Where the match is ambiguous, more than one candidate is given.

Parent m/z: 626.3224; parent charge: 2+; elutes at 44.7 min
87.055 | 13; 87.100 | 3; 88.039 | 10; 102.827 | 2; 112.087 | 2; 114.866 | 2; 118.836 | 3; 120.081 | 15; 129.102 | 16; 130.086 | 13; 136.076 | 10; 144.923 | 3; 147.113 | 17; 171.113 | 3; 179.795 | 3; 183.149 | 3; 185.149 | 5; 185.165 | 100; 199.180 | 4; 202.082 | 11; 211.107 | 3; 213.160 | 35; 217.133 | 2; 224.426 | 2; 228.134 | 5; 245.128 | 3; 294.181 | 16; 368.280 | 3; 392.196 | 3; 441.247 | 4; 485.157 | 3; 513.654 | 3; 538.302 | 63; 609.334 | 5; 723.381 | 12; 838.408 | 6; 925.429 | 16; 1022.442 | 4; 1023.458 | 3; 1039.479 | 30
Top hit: VLNSDNAPFFK - 99%
PTMs: none | Molecular formula: C58H86N14O17 | Mass error: +0.6 ppm | Observed mass: 1250.630 Da
Fragment matches:
y1	147.113
y2	294.181
y3	441.247
y4	538.302
y5	609.334
y6	723.381
y7	838.408
y8	925.429
y9	1039.479
b2	213.160
y1-H2O	129.102
y1-NH3	130.086
y9-NH3	1022.442
a2	185.165
NS internal	202.082
PF-CO internal	217.133
LN internal	228.134
PF internal	245.128
PFF internal	392.196
imm N	87.055
imm D	88.039
imm F	120.081

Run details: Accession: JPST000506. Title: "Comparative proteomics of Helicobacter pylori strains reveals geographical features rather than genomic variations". Recorded for this sample: organism: Helicobacter pylori. Proteolysis: trypsin.